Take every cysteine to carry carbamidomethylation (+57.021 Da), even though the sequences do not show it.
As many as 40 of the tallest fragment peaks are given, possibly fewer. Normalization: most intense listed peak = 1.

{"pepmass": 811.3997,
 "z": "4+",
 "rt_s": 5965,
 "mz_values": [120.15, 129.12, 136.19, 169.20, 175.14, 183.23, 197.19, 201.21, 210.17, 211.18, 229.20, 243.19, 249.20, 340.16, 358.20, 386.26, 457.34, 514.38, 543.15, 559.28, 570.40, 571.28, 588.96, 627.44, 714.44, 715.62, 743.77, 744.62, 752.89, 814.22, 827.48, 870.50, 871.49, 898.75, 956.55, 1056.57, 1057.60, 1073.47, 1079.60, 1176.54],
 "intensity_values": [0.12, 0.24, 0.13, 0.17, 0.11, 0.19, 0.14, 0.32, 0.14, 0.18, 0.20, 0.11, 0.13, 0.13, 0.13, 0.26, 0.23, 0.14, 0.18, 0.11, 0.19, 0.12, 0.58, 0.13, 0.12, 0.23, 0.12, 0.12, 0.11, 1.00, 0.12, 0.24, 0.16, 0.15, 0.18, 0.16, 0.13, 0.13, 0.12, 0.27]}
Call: EVEVKPTDQM(+15.99)CNGLPVMEIWGWIKPNR, probability 0.75; alternatively EVEVKPTDQMCNGLPVM(+15.99)EIWGWIKPNR, probability 0.15
Source protein: Putative virion structural protein 23 (SPN3US_0245, G5DEY8) | Location: 107-133 | Precursor neutral mass: 3241.570 Da
Fragment annotation, taking the likeliest candidate:
mz,ion
175.14,y1
201.21,a2
211.18,b2-H2O
229.20,b2
340.16,b3-H2O
358.20,b3
386.26,y3
457.34,b4
514.38,y4
627.44,y5
752.89,b13++
870.50,y7
871.49,y7 isotope
898.75,y15++ or b16-H2O++
1056.57,y8
1057.60,y8 isotope

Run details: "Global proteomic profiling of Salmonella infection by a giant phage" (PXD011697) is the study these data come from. Taxon: Salmonella phage SPN3US. Conditions of this sample: material: cells; medium: M9CA medium with glucose. Cleavage enzyme: trypsin. For these measurements the instrument was Orbitrap Fusion Lumos. Fragment m/z values are accurate only to about 0.5.